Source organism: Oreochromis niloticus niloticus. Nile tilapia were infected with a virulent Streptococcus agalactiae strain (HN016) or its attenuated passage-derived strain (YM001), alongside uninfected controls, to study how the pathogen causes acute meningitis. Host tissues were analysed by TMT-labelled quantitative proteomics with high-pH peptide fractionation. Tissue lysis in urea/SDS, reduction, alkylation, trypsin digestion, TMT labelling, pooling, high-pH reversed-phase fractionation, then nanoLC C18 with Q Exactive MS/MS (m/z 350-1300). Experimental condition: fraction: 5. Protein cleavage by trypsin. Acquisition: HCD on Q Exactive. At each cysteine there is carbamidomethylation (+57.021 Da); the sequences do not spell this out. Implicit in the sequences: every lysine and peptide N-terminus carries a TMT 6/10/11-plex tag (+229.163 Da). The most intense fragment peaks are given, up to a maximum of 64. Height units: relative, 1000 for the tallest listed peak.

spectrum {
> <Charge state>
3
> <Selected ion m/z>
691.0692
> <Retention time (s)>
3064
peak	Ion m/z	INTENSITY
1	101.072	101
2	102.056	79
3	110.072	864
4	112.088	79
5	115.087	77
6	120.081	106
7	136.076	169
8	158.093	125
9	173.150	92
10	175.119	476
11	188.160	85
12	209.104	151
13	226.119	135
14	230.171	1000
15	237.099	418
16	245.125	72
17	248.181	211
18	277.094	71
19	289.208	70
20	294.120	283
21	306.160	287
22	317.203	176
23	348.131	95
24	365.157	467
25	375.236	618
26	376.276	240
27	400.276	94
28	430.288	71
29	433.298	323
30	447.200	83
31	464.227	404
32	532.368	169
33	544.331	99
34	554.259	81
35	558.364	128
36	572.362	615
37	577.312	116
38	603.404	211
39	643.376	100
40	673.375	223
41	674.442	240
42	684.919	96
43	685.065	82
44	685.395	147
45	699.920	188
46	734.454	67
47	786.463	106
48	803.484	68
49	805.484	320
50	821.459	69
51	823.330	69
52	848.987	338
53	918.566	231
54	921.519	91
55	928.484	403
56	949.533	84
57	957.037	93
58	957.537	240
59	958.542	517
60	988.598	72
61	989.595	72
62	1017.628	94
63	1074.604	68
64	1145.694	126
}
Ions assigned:
y1 +R 175.119
y3 +LS 375.236
y8 928.484
y9^2+ +K 643.376
y10^2+ +L 699.920
y12^2+ +NE 821.459
b1 +S 317.203
b2 +I 430.288
b3 +N 544.331
b4 +E 673.375
b5 +L 786.463
b6^2+ +K 572.362
b8^2+ +PQ 684.919
b9^2+ +V 734.454
b11^2+ +ND 848.987
y1-17 158.093
y2-17 245.125
a1 289.208
p-18^3+ 685.065
p-17^3+ 685.395
int(PQVND) 554.259
Q immonium 101.072
E immonium 102.056
R-17 immonium 112.088
tag ion 230.171
Peptide: SINELKPQVNDLSR (0.99)
PTMs: only the fixed ones
Chemical formula: C84[13C]8H157N23[15N]2O28
Theoretical neutral mass: 2070.1839 Da
Precursor error: +0.9 ppm
Explained intensity: 42%
Cleavages seen: 10 of 13
Protein's organism: Oreochromis niloticus
Order not fixed by the main ion series: P7-Q8, N10-D11, L12-S13